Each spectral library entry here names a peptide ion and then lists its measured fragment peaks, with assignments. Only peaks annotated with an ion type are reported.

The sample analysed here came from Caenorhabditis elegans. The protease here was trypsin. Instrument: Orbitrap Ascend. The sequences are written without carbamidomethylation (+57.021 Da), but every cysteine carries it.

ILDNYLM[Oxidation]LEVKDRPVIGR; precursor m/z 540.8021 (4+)
136.076	7	Imm-Y
199.180	45	a2
201.123	2	int. LD-CO
227.175	16	b2
229.118	3	int. LD
230.077	13	int. DN
342.203	3	b3
343.161	3	int. LDN
349.226	5	y6 2+
393.140	9	int. DNY
406.739	2	y7 2+
470.789	3	y8 2+
476.939	4	y12 3+
506.227	3	int. LDNY
512.529	2	y17 4+
514.633	14	y13 3+
520.323	11	y9 2+
536.545	2	p-NH3 4+
568.987	13	y14 3+
584.844	11	y10 2+
607.002	15	y15 3+
619.313	2	b5
641.386	21	y11 2+
645.343	100	y16 3+
682.907	18	y12-CH4SO 2+
683.038	41	y17 3+
697.444	2	y6
706.393	2	y12-NH3 2+
714.903	26	y12 2+
739.447	16	y13-CH4SO 2+
771.445	24	y13 2+
820.979	6	y14-CH4SO 2+
852.976	9	y14 2+
909.997	5	y15 2+
967.507	2	y16 2+
Confidence in the match: 99%

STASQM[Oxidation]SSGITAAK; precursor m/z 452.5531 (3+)
101.071	19	Imm-Q
129.102	44	y1-H2O
130.086	19	y1-NH3
143.081	54	int. AA
145.097	12	y3 2+
147.113	38	y1
161.092	65	a2
171.076	37	b2-H2O
173.092	11	int. TA
187.107	26	y4-NH3 2+
189.087	61	b2
216.097	31	int. SQ
218.150	29	y2
242.114	30	b3-H2O
289.186	21	y3
390.234	61	y4
434.168	18	int. ASQM[Oxidation]
457.204	21	b5-H2O
475.213	27	b5
496.248	16	y10-H2O 2+
503.318	16	y5
548.766	10	y11 2+
560.340	100	y6
575.282	13	y12-H2O 2+
647.372	70	y7
716.393	15	y8-H2O
734.404	73	y8
817.438	12	y9-CH4SO
863.429	16	y9-H2O
881.439	29	y9
Confidence in the match: 99%

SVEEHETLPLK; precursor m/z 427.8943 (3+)
102.055	2	Imm-E
110.071	6	Imm-H
129.102	10	y1-H2O
130.086	11	y1-NH3
147.113	17	y1
159.113	100	a2
183.149	4	int. LP-CO
187.108	11	b2
211.144	2	int. LP
231.097	2	int. ET
249.098	2	int. EH-H2O
260.196	4	y2
267.108	3	int. EH
357.249	22	y3
378.141	6	int. EEH-H2O
396.151	5	int. EEH
419.245	19	y7 2+
470.334	3	y4
474.761	5	y8-H2O 2+
481.240	2	int. HETL
483.766	4	y8 2+
525.194	3	int. EEHE
539.282	44	y9-H2O 2+
548.287	35	y9 2+
571.380	6	y5
597.821	9	y10 2+
682.413	2	y6-H2O
700.424	10	y6
794.332	2	b7-H2O
812.342	2	b7
837.481	6	y7
925.421	2	b8
Confidence in the match: 99%

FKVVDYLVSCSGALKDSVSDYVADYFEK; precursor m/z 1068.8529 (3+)
120.081	15	Imm-F
129.102	100	y1-H2O
136.076	13	Imm-Y
276.171	82	b2
357.229	12	b3-H2O
375.238	68	b3
423.223	17	y3
446.315	12	a4
474.307	20	b4
586.286	49	y4
589.336	26	b5
701.311	20	y5
772.351	33	y6
833.380	13	y14 2+
865.479	36	b7
935.478	14	b17 2+
964.542	32	b8
1034.480	44	y8
1063.180	33	p-NH3 3+
1086.026	17	b20 2+
1121.004	35	y20 2+
1170.533	28	y21 2+
1171.038	47	y21 2+ isotope
1227.076	18	y22 2+
1227.580	37	y22 2+ isotope
1236.537	42	y10
1308.607	31	y23 2+
1309.114	58	y23 2+ isotope
1366.118	60	y24 2+
1415.663	56	y25 2+
1422.638	21	y12
1465.201	65	b26 2+
1537.678	27	y13
1665.757	25	y14
Confidence in the match: 99%

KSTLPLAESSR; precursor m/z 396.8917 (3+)
86.096	44	Imm-L/I
102.055	9	Imm-E
158.093	5	y1-NH3
173.092	7	int. AE-CO
175.119	17	y1
183.149	9	int. LP-CO
201.087	5	int. AE
211.144	5	int. LP
216.134	6	b2
262.151	7	y2
332.156	5	y3-NH3
349.183	41	y3
380.203	5	y7 2+
402.271	4	a4
412.256	11	b4-H2O
430.266	64	b4
460.216	11	y4-H2O
478.225	59	y4
499.324	4	a5
509.306	8	b5-H2O
527.318	26	b5
531.253	8	y5-H2O
549.263	100	y5
612.406	6	a6
622.393	4	b6-H2O
640.402	31	b6
662.347	17	y6
711.439	7	b7
Confidence in the match: 99%